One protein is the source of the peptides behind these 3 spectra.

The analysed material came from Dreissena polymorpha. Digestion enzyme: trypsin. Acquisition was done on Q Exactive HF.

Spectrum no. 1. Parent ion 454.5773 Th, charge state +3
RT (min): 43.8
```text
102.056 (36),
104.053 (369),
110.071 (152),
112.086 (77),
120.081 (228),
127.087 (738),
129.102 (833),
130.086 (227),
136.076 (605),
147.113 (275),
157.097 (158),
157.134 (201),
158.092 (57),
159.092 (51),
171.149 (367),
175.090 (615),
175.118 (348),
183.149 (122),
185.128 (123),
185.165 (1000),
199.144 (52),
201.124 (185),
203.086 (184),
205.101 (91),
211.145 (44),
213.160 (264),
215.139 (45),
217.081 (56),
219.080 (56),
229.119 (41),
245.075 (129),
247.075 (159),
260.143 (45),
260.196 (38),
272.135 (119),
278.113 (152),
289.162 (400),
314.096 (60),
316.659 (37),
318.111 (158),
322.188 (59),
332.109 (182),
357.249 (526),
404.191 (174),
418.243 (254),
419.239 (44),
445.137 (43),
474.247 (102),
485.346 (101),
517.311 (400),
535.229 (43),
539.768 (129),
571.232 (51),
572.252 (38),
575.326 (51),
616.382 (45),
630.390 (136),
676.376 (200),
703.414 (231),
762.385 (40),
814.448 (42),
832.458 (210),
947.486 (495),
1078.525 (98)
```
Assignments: 147.113: y1+ +K, 260.196: y2+ +I, 357.249: y3+ +P, 485.346: y4+ +K, 616.382: y5+ +M, 703.414: y6+ +S, 832.458: y7+ +E, 947.486: y8+ +D, 474.247: y8++, 1078.525: y9+ +M, 539.768: y9++, 213.160: b2+ +VL, 129.102: y1-H2O+, 130.086: y1-NH3+, 814.448: y7-H2O+, 185.165: a2+, 314.096: int DES-H2O, 318.111: int AMD, 332.109: int DES, 102.056: immonium E, 104.053: immonium M
Call: VLAMDESMKPIK 99%

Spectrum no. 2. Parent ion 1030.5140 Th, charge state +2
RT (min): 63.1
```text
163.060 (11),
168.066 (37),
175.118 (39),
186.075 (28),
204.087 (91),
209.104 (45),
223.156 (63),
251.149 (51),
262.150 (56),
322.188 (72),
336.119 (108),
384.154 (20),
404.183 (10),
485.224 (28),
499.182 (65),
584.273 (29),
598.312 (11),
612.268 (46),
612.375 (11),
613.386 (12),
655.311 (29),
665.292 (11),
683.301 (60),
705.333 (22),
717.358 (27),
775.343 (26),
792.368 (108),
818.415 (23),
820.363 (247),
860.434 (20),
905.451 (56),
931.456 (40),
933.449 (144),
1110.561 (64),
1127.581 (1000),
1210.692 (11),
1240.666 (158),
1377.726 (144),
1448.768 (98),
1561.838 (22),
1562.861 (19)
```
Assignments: 175.118: y1+ +R, 262.150: y2+ +S, 860.434: y7+, 931.456: y8+ +A, 1127.581: y10+ +PV, 1240.666: y11+ +I, 1377.726: y12+ +H, 1448.768: y13+ +A, 1561.838: y14+ +L, 336.119: b3+ +DGY, 499.182: b4+ +Y, 612.268: b5+ +L, 683.301: b6+ +A, 820.363: b7+ +H, 933.449: b8+ +I, 1110.561: y10-NH3+, 665.292: b6-H2O+, 584.273: a5+, 655.311: a6+, 792.368: a7+, 905.451: a8+, 209.104: int AH, 223.156: int HI-CO, 251.149: int HI, 322.188: int LAH, 384.154: int GYY
Call: DGYYLAHIPVANQNLESR 99%

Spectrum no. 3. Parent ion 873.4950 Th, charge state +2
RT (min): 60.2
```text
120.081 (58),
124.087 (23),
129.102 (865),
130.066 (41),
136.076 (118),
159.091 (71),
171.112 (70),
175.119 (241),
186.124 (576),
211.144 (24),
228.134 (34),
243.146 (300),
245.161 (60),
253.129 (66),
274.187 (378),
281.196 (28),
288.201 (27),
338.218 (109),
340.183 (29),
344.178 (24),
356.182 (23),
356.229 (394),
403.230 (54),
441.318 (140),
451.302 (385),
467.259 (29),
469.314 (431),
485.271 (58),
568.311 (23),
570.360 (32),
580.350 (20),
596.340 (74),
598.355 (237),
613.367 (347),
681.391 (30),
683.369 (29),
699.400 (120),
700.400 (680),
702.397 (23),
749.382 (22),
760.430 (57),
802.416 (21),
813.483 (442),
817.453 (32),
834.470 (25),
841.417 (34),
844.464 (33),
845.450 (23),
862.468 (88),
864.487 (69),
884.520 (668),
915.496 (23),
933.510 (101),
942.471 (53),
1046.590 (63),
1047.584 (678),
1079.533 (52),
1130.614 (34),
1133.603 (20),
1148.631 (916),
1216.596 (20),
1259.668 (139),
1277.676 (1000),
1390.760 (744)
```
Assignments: 175.119: y1+ +R, 274.187: y2+ +V, 403.230: y3+ +E, 613.367: y5+ +PI, 700.400: y6+ +S, 813.483: y7+ +I, 884.520: y8+ +A, 1047.584: y9+ +Y, 1148.631: y10+ +T, 1277.676: y11+ +E, 1390.760: y12+ +L, 171.112: b2+ +LG, 228.134: b3+ +G, 356.229: b4+ +K, 469.314: b5+ +L, 598.355: b6+ +E, 699.400: b7+ +T, 862.468: b8+ +Y, 933.510: b9+ +A, 467.259: b9++, 1046.590: b10+ +I, 596.340: y5-NH3+, 683.369: y6-NH3+, 1130.614: y10-H2O+, 1259.668: y11-H2O+, 338.218: b4-H2O+, 451.302: b5-H2O+, 580.350: b6-H2O+, 681.391: b7-H2O+, 844.464: b8-H2O+, 915.496: b9-H2O+, 441.318: a5+, 570.360: a6+, 834.470: a8+, 864.487: precursor-H2O++, 186.124: int GK, 211.144: int PI, 243.146: int GGK, 136.076: immonium Y
Call: LGGKLETYAISPIEVR 99%

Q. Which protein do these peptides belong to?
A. Complement component C3 (DPMN_128616, A0A9D4H4B5).

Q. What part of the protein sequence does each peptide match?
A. VLAMDESMKPIK (146-157), LGGKLETYAISPIEVR (209-224), DGYYLAHIPVANQNLESR (403-420).

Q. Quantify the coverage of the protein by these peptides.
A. 46 of the 1083 residues, or 4%.